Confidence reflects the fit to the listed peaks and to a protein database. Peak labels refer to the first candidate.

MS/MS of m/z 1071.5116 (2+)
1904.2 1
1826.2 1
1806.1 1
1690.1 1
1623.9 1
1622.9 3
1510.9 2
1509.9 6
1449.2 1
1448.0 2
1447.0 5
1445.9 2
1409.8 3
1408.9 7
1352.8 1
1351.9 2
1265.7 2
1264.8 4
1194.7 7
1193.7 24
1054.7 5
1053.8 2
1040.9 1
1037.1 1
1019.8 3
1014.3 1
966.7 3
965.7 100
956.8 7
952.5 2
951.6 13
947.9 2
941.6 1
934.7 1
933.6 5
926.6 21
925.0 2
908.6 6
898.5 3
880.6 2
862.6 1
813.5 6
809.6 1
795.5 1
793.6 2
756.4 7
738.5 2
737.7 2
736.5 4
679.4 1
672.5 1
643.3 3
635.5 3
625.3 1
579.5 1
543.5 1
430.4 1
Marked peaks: no ion series assigned
Sequence: no reliable match
Measured neutral mass: 2141.009 Da

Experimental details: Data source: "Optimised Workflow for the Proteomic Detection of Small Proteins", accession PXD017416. The sample comes from Bacillus subtilis subsp. subtilis str. 168. The proteins were cleaved with trypsin. Acquired with CID fragmentation. Low-resolution MS/MS; allow 0.5 m/z on fragment masses.